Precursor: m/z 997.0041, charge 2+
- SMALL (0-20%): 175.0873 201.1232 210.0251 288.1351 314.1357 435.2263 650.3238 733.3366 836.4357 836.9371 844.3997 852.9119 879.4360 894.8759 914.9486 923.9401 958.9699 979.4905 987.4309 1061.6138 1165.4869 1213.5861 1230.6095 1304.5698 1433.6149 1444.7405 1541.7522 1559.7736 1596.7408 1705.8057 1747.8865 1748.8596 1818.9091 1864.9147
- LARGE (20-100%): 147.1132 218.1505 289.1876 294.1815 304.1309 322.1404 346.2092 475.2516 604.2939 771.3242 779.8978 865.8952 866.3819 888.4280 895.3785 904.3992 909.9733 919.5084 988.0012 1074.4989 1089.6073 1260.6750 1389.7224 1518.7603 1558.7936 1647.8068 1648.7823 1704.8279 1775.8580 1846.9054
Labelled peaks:
- y1, 147.1132
- y2, 218.1505
- y3, 289.1876
- y4, 346.2092
- y5, 475.2516
- y6, 604.2939
- y7, 733.3366
- y9, 904.3992
- y11, 1074.4989
- y12, 1230.6095
- y14, 1444.7405
- y15, 1558.7936
- y15 2+, 779.8978
- y16 2+, 836.4357
- y17 2+, 909.9733
- b3, 322.1404
- b4, 435.2263
- b6, 650.3238
- b8, 919.5084
- b10, 1089.6073
- b12, 1260.6750
- b13, 1389.7224
- b14, 1518.7603
- b15, 1647.8068
- b16, 1704.8279
- b16 2+, 852.9119
- b17, 1775.8580
- b17 2+, 888.4280
- b18, 1846.9054
- b18 2+, 923.9401
- y2-NH3, 201.1232
- y12-NH3, 1213.5861
- y15-NH3, 1541.7522
- b3-H2O, 304.1309
- b16-NH3 2+, 844.3997
- b17-H2O 2+, 879.4360
- b18-H2O 2+, 914.9486
- a10, 1061.6138
- a18, 1818.9091
- parent-H2O 2+, 988.0012
- y16 2+ iso1, 836.9371
Peptide: SSFINTLRGIGNEEEGAAK (near certain)
Calculated monoisotopic mass: 1991.9912 Da | Precursor mass error: +1.2 ppm | Matched intensity: 78% | From protein: Interferon-inducible GTPase 1 (Iigp1, Q9QZ85) | Protein's organism: Mus musculus | Order taken from the database: G9-I10, G11-N12

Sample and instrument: Taxonomy: Mus musculus. Recorded for this sample: material: primary hepatocytes; genotype: liver-specific Cluh knockout. The protein sample was treated with trypsin for digestion. The instrument in this experiment was Q Exactive; ions were fragmented by HCD.